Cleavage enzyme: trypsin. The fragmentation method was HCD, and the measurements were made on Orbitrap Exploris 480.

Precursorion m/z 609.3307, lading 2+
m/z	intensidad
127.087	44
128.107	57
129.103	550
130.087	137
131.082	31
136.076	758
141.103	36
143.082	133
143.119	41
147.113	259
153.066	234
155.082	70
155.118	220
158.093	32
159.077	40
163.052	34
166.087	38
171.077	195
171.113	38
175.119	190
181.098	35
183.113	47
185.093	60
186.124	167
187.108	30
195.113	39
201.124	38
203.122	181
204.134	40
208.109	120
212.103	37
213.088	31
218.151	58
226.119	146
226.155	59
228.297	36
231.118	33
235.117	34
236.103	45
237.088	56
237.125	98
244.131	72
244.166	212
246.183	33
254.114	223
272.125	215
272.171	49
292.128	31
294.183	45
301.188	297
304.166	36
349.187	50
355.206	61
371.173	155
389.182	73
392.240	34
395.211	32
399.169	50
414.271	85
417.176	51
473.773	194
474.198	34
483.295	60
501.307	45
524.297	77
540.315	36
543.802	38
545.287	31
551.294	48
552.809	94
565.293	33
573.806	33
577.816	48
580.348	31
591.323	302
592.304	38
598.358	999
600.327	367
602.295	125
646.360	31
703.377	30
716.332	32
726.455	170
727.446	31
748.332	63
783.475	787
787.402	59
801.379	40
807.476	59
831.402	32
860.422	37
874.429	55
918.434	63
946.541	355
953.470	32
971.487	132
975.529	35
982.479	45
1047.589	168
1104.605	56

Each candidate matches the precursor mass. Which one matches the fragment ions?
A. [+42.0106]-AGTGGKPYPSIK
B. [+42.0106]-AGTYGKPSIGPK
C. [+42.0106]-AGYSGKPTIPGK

Best fit: B
b and y ions matched in the spectrum: 9 for A, 17 for B and 9 for C.

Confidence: 0.90
Peak assignments: 127.087 is GP-CO internal; 129.103 is y1-H2O; 130.087 is y1-NH3; 131.082 is GT-CO internal; 136.076 is imm. Y; 143.082 is a2; 143.119 is IG-CO internal; 147.113 is y1; 153.066 is b2-H2O; 155.082 is GP internal; 159.077 is GT internal; 171.077 is b2; 171.113 is IG internal; 183.113 is SI-H2O internal; 185.093 is PS internal; 186.124 is GK internal; 201.124 is SI internal; 226.155 is y2-H2O; 244.131 is a3; 244.166 is y2; 254.114 is b3-H2O; 272.125 is b3; 301.188 is y3; 349.187 is YGK internal; 392.240 is y8^2; 414.271 is y4; 417.176 is b4-H2O; 473.773 is y9^2; 474.198 is b5-H2O; 483.295 is y5-H2O; 501.307 is y5; 524.297 is y10^2; 543.802 is y11-H2O^2; 552.809 is y11^2; 580.348 is y6-H2O; 598.358 is y6; 600.327 is parent-H2O^2; 602.295 is b6-H2O; 726.455 is y7; 783.475 is y8; 946.541 is y9; 1047.589 is y10; 1104.605 is y11